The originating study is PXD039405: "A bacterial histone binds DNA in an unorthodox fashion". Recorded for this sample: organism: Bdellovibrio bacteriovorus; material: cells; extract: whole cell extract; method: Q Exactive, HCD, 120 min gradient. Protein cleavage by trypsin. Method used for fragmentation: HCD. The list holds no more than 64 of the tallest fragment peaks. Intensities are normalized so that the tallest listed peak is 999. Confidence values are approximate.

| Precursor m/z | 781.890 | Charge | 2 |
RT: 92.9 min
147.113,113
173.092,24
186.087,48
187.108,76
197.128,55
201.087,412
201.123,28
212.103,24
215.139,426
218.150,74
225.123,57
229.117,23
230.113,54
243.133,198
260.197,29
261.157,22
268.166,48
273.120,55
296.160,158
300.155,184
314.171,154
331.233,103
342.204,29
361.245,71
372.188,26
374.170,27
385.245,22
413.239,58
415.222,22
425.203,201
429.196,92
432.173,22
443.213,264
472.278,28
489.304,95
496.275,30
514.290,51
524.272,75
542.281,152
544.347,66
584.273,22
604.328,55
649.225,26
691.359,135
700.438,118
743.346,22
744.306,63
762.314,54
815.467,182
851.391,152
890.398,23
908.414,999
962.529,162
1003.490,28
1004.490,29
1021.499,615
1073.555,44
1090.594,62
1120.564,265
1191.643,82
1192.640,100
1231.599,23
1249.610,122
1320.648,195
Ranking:
  EIAEVLGC[+57.0215]SDQTIK, probability 0.99
Theoretical neutral mass: 1561.7658 Da | Matched intensity: 77% | Bonds covered: 12 of 13 | From protein: Two-component response regulator (Bd2139, Q6ML78) | Location: 163-176 | Organism: Bdellovibrio bacteriovorus | Precursor neutral mass: 1561.765 Da | Stretches of unproven order: E1-I2
Peak assignments:
| m/z | ion |
|---|---|
| 147.113 | y1 |
| 173.092 | internal-AE-28 |
| 201.087 | internal-AE |
| 201.123 | internal-EV-28 |
| 212.103 | internal-QT-18 |
| 215.139 | a2 |
| 225.123 | b2-18 |
| 229.117 | internal-EV |
| 230.113 | internal-QT |
| 243.133 | b2 |
| 260.197 | y2 |
| 296.160 | b3-18 |
| 300.155 | internal-AEV |
| 314.171 | b3 |
| 342.204 | internal-EVL |
| 361.245 | y3 |
| 413.239 | internal-IAEV |
| 415.222 | a4 |
| 425.203 | b4-18 |
| 432.173 | internal-SDQT |
| 443.213 | b4 |
| 472.278 | y4-17 |
| 489.304 | y4 |
| 514.290 | a5 |
| 524.272 | b5-18 |
| 542.281 | b5 |
| 604.328 | y5 |
| 691.359 | y6 |
| 851.391 | y7 |
| 890.398 | y8-18 |
| 908.414 | y8 |
| 1003.490 | y9-18 |
| 1004.490 | y9-18 M+1 |
| 1021.499 | y9 |
| 1120.564 | y10 |
| 1231.599 | y11-18 |
| 1249.610 | y11 |
| 1320.648 | y12 |